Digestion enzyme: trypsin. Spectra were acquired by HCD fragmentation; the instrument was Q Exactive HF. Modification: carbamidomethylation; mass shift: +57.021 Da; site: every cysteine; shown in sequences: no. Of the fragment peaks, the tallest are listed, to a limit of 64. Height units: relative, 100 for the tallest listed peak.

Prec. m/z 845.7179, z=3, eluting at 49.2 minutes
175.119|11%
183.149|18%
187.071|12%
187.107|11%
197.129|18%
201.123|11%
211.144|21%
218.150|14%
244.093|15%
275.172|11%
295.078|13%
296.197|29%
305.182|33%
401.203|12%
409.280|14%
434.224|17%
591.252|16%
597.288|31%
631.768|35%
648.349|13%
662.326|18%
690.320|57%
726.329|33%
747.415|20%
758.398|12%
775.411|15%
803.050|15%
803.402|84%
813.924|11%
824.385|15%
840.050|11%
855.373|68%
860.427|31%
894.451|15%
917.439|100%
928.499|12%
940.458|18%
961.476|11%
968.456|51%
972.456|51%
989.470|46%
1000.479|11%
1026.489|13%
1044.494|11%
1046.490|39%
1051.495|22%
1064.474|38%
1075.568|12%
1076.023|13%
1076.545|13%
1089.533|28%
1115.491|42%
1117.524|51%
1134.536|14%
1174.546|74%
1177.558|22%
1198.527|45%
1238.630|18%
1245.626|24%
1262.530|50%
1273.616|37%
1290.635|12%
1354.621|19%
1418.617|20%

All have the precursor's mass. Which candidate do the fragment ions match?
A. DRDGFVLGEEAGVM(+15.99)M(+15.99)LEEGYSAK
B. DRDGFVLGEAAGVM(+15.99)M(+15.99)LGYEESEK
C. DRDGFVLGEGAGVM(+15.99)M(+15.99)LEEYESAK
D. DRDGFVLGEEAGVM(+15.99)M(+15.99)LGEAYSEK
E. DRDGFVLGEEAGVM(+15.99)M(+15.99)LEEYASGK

C
The matched b and y ions number 8 for A, 6 for B, 20 for C, 8 for D and 6 for E.

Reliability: 0.99
Fragment assignments: {"y2": 218.150, "y3": 305.182, "y4": 434.224, "y5": 597.288, "y6": 726.329, "y7": 855.373, "y8": 968.456, "y9": 1115.491, "y10": 1262.530, "y10^2": 631.768, "y12": 1418.617, "b5": 591.252, "b6": 690.320, "b7": 803.402, "b8": 860.427, "b9": 989.470, "b10": 1046.490, "b11": 1117.524, "b12": 1174.546, "b13": 1273.616, "y2-NH3": 201.123, "y9-CH4SO": 1051.495, "y10-CH4SO": 1198.527, "y12-CH4SO": 1354.621, "a6": 662.326, "a7": 775.411, "a9": 961.476, "a11": 1089.533, "a13": 1245.626, "precursor-CH4SO^3": 824.385, "internal GE": 187.071, "internal GEG": 244.093, "internal M(+15.99)M(+15.99)": 295.078}